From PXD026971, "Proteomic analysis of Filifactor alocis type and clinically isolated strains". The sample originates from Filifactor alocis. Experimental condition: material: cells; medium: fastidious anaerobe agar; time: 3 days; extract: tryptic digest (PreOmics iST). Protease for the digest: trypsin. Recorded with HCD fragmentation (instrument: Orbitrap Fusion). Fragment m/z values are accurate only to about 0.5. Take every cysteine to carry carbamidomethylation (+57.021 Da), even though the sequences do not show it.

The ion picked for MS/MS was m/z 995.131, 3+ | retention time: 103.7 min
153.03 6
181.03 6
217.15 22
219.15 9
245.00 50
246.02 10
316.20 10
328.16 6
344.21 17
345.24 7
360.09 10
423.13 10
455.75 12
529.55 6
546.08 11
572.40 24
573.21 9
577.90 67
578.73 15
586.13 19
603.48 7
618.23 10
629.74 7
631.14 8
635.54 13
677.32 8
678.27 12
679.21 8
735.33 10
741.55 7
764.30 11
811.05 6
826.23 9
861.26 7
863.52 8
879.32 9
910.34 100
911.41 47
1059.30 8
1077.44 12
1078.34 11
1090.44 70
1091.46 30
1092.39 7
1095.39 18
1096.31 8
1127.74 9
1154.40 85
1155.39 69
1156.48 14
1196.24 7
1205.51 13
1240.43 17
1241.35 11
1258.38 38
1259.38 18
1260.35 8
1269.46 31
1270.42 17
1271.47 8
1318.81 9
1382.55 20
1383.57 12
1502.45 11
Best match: TTLSDM[Oxidation]VDSEYPFVIDPM[Oxidation]PNLYFTR
Chance of being right: 99%
Alternative assignments: none in contention
Formula: C134H199N29O44S2
Bonds covered: 13 of 24
Organism: Filifactor alocis
Measured neutral mass: 2982.371 Da
Residues whose order the peaks leave open: T1-L3, S4-V7, S9-E10, P17-M18, P19-L21, F23-R25
Matched peaks: [(316.20, "b3"), (423.13, "y3"), (455.75, "y7++"), (577.90, "y9++"), (586.13, "y4"), (629.74, "b11++"), (678.27, "b12++"), (741.55, "y12++"), (764.30, "b7"), (861.26, "b8-H2O"), (863.52, "y14++"), (879.32, "b8"), (910.34, "y7"), (911.41, "y7 M+1"), (1095.39, "b10"), (1096.31, "b10 M+1"), (1154.40, "y9"), (1155.39, "y9 M+1"), (1240.43, "b11-H2O"), (1241.35, "b11-H2O M+1"), (1258.38, "b11"), (1259.38, "b11 M+1"), (1269.46, "y10"), (1270.42, "y10 M+1"), (1382.55, "y11"), (1383.57, "y11 M+1"), (1502.45, "b13")]